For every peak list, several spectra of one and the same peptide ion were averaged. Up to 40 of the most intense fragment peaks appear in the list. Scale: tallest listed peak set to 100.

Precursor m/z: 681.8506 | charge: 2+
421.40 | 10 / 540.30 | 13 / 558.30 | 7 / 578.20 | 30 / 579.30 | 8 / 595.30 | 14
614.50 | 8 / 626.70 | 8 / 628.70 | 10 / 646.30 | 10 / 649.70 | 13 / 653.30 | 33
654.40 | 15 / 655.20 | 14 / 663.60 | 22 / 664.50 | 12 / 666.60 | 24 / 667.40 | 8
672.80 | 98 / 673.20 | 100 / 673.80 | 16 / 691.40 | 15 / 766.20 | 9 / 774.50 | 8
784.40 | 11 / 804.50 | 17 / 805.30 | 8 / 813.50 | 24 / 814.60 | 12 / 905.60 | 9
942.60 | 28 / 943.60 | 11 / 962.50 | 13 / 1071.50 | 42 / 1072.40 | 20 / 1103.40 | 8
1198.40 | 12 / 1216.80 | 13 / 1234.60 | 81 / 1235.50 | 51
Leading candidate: KYEEFAYATLK
Probability correct: 99%
Organism: Schizosaccharomyces pombe
Residues the ladder does not order: Y7-T9, L10-K11
Interpreted peaks: 421.40 (b3); 595.30 (y5); 666.60 (y6); 667.40 (y6 M+1); 673.20 (p-H2O++); 813.50 (y7); 814.60 (y7 M+1); 942.60 (y8); 943.60 (y8 M+1); 1071.50 (y9); 1072.40 (y9 M+1); 1103.40 (b9); 1234.60 (y10); 1235.50 (y10 M+1)

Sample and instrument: The sample under study is from Schizosaccharomyces pombe. Peptides were fragmented with CID. Expect fragment mass errors of up to 0.5 m/z.